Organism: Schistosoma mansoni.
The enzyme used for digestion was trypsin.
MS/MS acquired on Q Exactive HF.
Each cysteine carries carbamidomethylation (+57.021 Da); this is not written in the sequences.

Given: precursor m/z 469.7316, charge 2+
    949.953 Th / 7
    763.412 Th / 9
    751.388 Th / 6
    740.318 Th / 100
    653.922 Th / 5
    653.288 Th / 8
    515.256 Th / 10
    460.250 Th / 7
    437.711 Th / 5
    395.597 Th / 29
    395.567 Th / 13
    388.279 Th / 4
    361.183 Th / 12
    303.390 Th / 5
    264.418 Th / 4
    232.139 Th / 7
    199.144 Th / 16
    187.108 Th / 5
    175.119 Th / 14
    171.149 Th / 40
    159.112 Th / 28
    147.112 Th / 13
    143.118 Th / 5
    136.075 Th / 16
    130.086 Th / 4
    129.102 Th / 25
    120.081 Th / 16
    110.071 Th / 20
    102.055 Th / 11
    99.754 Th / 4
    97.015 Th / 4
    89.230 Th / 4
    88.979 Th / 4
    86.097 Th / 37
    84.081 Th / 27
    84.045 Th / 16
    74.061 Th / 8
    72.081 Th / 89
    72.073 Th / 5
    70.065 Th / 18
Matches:
  VVSYEEGR 98%
Modifications: none | Elemental formula: C40H63N11O15 | Theoretical neutral mass: 937.4505 Da | Error: -2.0 ppm | Cleavages seen: 5 of 7 | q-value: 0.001 | From protein: Ras-related protein Rab-13 (Q26554) | Taxon: Schistosoma mansoni | Neutral mass: 937.449 Da | Order not shown by the fragments: Y4-E5
Fragment annotation:
    949.953 Th / 7 [unknown]
    763.412 Th / 9 [unknown]
    751.388 Th / 6 [unknown]
    740.318 Th / 100 [y6]
    653.922 Th / 5 [unknown]
    653.288 Th / 8 [y5]
    515.256 Th / 10 [unknown]
    460.250 Th / 7 [unknown]
    437.711 Th / 5 [unknown]
    395.597 Th / 29 [unknown]
    395.567 Th / 13 [unknown]
    388.279 Th / 4 [unknown]
    361.183 Th / 12 [y3]
    303.390 Th / 5 [unknown]
    264.418 Th / 4 [unknown]
    232.139 Th / 7 [y2]
    199.144 Th / 16 [b2]
    187.108 Th / 5 [int. VS]
    175.119 Th / 14 [y1]
    171.149 Th / 40 [a2]
    159.112 Th / 28 [int. VS-CO]
    147.112 Th / 13 [unknown]
    143.118 Th / 5 [unknown]
    136.075 Th / 16 [immonium Y]
    130.086 Th / 4 [unknown]
    129.102 Th / 25 [unknown]
    120.081 Th / 16 [unknown]
    110.071 Th / 20 [unknown]
    102.055 Th / 11 [immonium E]
    99.754 Th / 4 [unknown]
    97.015 Th / 4 [unknown]
    89.230 Th / 4 [unknown]
    88.979 Th / 4 [unknown]
    86.097 Th / 37 [unknown]
    84.081 Th / 27 [unknown]
    84.045 Th / 16 [immonium E-H2O]
    74.061 Th / 8 [unknown]
    72.081 Th / 89 [immonium V]
    72.073 Th / 5 [unknown]
    70.065 Th / 18 [unknown]